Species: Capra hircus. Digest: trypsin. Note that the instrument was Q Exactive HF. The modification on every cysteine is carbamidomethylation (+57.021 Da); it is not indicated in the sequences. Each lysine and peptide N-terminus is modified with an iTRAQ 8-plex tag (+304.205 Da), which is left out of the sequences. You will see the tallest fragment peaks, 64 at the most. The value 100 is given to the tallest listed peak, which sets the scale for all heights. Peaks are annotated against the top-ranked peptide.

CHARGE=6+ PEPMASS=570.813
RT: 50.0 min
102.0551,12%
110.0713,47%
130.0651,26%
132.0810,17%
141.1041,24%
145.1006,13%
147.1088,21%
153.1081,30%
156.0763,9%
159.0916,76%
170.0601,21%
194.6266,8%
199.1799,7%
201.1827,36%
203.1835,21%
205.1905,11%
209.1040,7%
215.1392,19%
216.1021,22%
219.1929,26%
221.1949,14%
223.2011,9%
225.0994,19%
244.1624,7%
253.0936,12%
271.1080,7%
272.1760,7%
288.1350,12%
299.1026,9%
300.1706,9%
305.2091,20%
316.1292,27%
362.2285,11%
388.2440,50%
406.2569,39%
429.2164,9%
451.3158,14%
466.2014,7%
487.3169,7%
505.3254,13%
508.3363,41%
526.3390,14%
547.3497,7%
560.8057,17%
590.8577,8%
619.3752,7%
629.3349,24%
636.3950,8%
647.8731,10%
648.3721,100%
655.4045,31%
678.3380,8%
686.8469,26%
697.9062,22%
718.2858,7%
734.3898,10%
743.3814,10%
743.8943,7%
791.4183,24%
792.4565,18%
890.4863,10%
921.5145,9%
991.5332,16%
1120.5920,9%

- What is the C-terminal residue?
  K (lysine).

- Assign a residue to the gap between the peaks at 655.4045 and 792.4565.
  The spacing of 137.0520 matches histidine (H), whose residue mass is 137.0589.

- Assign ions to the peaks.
  102.0551 is imm. E | 110.0713 is imm. H | 159.0916 is imm. W | 209.1040 is internal HA | 272.1760 is internal IW-CO | 288.1350 is internal WE-CO | 300.1706 is internal IW | 305.2091 is tag ion | 316.1292 is internal WE | 406.2569 is b1 | 451.3158 is y1 | 466.2014 is internal HAQE | 487.3169 is b2-H2O | 505.3254 is b2 | 508.3363 is y2 | 526.3390 is b5++ | 547.3497 is internal GGK | 560.8057 is y7++ | 590.8577 is b6++ | 619.3752 is b4 | 629.3349 is y8++ | 648.3721 is b7++ | 655.4045 is y3 | 697.9062 is b8++ | 734.3898 is y10-NH3++ | 792.4565 is y4 | 921.5145 is y5 | 1120.5920 is y7

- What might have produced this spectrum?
  * TVGGKEDVIWELLNHAQEHFGK (strong, 90%)

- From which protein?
  Serotransferrin (TF, Q29443, Bos taurus), residues 278 to 299; the same sequence is also encoded elsewhere (other genes: 3).